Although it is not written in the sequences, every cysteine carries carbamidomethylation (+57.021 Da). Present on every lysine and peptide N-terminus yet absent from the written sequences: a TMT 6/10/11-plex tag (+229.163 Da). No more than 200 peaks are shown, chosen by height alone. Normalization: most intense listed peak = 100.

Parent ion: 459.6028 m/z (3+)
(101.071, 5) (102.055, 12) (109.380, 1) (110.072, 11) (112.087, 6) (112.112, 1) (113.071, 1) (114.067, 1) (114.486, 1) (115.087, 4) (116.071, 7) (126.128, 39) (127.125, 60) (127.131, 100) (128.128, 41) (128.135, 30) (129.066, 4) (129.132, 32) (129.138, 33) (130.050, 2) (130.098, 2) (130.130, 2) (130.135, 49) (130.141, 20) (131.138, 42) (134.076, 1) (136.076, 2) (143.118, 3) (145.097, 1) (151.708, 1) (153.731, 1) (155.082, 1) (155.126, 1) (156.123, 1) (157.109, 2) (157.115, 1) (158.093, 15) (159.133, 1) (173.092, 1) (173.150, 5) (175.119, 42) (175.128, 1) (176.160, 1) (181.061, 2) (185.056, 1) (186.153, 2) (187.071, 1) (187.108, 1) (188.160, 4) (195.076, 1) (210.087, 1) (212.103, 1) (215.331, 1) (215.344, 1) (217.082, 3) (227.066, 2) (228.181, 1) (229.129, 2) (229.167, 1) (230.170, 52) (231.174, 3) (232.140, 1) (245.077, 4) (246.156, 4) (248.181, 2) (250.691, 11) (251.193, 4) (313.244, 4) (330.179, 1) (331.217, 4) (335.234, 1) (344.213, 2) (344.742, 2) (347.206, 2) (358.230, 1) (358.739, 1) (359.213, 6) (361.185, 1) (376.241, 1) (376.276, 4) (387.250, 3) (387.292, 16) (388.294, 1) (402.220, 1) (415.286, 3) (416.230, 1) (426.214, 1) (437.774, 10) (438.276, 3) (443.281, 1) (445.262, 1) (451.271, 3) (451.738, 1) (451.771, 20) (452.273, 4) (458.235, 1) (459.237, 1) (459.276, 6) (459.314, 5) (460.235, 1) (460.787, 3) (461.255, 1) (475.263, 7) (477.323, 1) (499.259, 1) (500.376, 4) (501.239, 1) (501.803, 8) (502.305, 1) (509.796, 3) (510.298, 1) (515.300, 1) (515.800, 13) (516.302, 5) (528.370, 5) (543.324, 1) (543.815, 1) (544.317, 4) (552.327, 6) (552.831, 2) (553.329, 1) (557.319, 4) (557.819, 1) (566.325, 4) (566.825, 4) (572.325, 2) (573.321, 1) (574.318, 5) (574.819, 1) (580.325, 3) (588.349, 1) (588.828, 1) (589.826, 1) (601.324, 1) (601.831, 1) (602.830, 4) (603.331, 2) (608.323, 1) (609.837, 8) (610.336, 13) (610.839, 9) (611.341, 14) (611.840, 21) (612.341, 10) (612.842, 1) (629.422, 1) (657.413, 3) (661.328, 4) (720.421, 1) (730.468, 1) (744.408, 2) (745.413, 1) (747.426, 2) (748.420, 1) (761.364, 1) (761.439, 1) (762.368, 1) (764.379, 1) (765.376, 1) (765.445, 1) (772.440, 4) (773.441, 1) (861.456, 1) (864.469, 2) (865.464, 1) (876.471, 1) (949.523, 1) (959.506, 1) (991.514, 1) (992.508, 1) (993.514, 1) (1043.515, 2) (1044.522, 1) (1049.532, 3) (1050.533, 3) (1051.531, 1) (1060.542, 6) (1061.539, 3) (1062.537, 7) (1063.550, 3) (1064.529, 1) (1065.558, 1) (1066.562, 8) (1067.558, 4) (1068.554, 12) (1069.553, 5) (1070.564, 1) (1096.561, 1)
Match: EKGEQTAR (confidence 0.99)
Modifications: only the fixed ones; Precursor mass error: +2.9 ppm; Matched intensity: 62%; Cleavages seen: 7 of 7; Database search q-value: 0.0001; From protein: Kelch-like protein 40 (Klhl40, Q9D783); Species: Mus musculus; Residues whose order the peaks leave open: none
Labelled peaks: 101.07 Imm-Q, 102.06 Imm-E, 112.09 Imm-R-NH3, 126.13 reporter, 127.13 reporter, 127.13 reporter, 128.13 reporter, 128.14 reporter, 129.13 reporter, 129.14 reporter, 130.13 reporter, 130.14 reporter, 130.14 reporter, 131.14 reporter, 157.11 y1-H2O, 158.09 y1-NH3, 175.12 y1, 229.13 y2-NH3, 230.17 tag ion, 231.17 tag ion 13C, 246.16 y2, 330.18 y3-NH3, 331.22 a1, 347.21 y3, 358.74 b2²⁺, 359.21 b1, 387.25 b3²⁺, 451.77 b4²⁺, 452.27 b4²⁺ 13C, 475.26 y4, 509.80 y7²⁺, 510.30 y7²⁺ 13C, 515.80 b5²⁺, 516.30 b5²⁺ 13C, 557.32 b6-H2O²⁺, 557.82 b6-H2O²⁺ 13C, 566.33 b6²⁺, 566.83 b6²⁺ 13C, 661.33 y6

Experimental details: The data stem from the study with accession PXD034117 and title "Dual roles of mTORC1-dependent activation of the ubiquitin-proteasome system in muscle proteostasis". Species: Mus musculus. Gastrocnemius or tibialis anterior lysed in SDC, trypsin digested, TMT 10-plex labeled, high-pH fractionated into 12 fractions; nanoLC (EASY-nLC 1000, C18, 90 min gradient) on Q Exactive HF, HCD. Recorded for this sample: material: skeletal muscle. Digest: trypsin. These spectra were measured on Q Exactive HF.